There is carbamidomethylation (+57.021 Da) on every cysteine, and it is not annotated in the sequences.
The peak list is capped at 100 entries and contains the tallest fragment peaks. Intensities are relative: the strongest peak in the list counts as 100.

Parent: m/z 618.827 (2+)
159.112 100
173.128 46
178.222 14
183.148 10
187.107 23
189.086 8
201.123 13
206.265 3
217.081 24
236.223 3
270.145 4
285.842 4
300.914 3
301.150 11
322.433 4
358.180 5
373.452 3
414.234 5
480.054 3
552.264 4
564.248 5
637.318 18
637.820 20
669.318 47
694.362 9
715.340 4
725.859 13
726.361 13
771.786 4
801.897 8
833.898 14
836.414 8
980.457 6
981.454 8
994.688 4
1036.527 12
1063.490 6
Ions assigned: 173.128 a2, 201.123 b2, 270.145 b3-H2O, 552.264 y4, 836.414 y7, 1036.527 y9
Ranking: {"TVSIVNAFEEK": "90%"}
Elemental formula: C55H89N13O19
Theoretical neutral mass: 1235.6398 Da
Backbone bonds with an ion: 3 of 10
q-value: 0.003
Measured neutral mass: 1235.639 Da
Residues the ladder does not order: T1-V2, S3-I4, V5-A7, F8-K11

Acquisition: Proteolysis was carried out with trypsin. Spectra were recorded on Orbitrap Fusion Lumos using HCD fragmentation.